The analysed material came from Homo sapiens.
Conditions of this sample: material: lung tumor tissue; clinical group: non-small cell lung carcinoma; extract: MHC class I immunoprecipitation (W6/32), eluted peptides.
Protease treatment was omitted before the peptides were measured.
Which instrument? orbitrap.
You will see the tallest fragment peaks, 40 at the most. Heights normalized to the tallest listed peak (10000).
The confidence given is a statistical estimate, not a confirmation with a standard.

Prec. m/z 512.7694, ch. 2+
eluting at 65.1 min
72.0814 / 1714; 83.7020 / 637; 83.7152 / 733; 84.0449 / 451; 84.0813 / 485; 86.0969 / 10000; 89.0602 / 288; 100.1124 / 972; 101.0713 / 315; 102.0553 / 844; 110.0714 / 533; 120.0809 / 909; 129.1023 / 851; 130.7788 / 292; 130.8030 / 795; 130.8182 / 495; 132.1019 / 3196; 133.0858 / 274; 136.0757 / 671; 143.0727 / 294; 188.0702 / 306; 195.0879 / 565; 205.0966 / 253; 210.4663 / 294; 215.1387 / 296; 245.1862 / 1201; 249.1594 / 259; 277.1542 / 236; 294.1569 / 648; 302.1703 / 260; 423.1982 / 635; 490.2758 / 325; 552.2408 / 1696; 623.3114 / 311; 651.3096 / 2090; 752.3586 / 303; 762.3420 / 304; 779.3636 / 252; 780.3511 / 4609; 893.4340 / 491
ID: GHVEEVELI [secure]
Monoisotopic mass: 1023.5237 Da | Share of listed intensity explained: 74% | Bond coverage: 7 of 8 | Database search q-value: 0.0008 | From protein: InaD-like protein (PATJ, Q8NI35) | Position in protein: 244-252 | Taxon: Homo sapiens | Observed mass: 1023.524 Da | Residues whose order the peaks leave open: G1-H2
Peaks accounted for: 132.1019 = y1 | 245.1862 = y2 | 195.0879 = b2 | 294.1569 = b3 | 423.1982 = b4 | 552.2408 = b5 | 651.3096 = b6 | 780.3511 = b7 | 893.4340 = b8 | 762.3420 = b7-H2O | 623.3114 = a6 | 752.3586 = a7 | 72.0814 = imm(V) | 84.0449 = imm(E-H2O) | 86.0969 = imm(L/I) | 102.0553 = imm(E) | 110.0714 = imm(H)